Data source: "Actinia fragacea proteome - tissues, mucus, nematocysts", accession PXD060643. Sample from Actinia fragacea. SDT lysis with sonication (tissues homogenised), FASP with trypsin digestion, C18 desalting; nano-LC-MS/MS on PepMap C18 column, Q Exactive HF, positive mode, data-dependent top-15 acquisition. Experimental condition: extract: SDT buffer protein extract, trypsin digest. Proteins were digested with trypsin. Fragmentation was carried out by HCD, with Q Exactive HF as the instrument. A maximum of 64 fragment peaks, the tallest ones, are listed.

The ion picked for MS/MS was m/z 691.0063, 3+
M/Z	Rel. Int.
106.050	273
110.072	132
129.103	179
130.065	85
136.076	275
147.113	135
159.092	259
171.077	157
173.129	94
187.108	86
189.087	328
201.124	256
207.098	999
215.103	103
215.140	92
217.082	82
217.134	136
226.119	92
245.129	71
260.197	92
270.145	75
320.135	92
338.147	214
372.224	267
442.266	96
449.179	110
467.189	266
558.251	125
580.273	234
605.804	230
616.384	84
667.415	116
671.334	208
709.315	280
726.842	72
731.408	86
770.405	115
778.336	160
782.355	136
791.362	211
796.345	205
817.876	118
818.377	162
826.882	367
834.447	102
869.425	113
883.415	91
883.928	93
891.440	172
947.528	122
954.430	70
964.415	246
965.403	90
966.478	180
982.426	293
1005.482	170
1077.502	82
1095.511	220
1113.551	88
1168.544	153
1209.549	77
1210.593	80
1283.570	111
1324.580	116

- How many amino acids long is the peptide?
  Length: 18 residues.

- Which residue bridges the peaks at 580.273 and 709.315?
  gap=129.042; residue=glutamate (E); residue mass=129.043

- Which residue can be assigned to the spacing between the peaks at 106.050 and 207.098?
  The distance between the peaks is 101.048, which fits the residue mass of threonine (T), 101.048.

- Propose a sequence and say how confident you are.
  EAHELESWINDKEAIVTS (confident)

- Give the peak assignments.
  y1 106.050
y2 207.098
b3 338.147
b4 467.189
b5 580.273
b6 709.315
b7 796.345
b8 982.426
b9 1095.511
b10 1209.549
b11 1324.580
b12++ 726.842
b13++ 791.362
b14++ 826.882
y2-H2O 189.087
b3-H2O 320.135
b4-H2O 449.179
b7-H2O 778.336
b8-H2O 964.415
b9-H2O 1077.502
b13-H2O++ 782.355
b14-H2O++ 817.876
a8 954.430
int VT-CO 173.129
int VT 201.124
int ES 217.082
int KEAI 442.266
imm(H) 110.072
imm(W) 159.092
b14-H2O++ isotope 818.377

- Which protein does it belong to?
  Spectrin alpha chain, non-erythrocytic 1-like (LOC116308157, A0A6P8J9G7, Actinia tenebrosa), residues 1082 to 1099.

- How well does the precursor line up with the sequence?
  Since the calculated m/z is 691.0041, the error works out to +3.1 ppm.

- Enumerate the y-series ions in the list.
  y1 and y2.

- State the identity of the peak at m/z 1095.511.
  m/z 1095.511 represents b9, namely the first 9 residues (EAHELESWI), charge 1+.